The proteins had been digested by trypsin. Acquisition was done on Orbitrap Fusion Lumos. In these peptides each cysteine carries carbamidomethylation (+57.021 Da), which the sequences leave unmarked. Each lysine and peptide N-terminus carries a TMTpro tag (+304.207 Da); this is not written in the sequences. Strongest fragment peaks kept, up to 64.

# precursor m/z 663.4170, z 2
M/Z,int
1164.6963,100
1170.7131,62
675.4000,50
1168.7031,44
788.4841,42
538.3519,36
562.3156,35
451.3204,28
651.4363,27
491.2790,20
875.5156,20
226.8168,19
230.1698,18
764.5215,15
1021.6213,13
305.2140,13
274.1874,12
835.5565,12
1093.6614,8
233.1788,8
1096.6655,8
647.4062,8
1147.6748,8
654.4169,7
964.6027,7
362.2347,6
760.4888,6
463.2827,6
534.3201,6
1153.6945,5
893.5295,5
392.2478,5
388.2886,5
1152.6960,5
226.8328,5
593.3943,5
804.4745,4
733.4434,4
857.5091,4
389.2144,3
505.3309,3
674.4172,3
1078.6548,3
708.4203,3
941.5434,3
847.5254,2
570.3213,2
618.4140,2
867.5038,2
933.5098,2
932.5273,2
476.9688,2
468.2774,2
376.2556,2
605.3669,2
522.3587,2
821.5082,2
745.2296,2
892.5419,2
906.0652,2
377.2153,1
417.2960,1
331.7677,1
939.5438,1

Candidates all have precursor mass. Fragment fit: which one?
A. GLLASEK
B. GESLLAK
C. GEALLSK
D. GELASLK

(C)

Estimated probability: 99%
Fragment assignments: 305.2140 -> intact tag, 362.2347 -> b1, 451.3204 -> y1, 463.2827 -> a2, 491.2790 -> b2, 534.3201 -> a3, 538.3519 -> y2, 562.3156 -> b3, 647.4062 -> a4, 651.4363 -> y3, 654.4169 -> parent-H2O²⁺, 675.4000 -> b4, 760.4888 -> a5, 764.5215 -> y4, 788.4841 -> b5, 835.5565 -> y5, 847.5254 -> a6, 857.5091 -> b6-H2O, 875.5156 -> b6, 964.6027 -> y6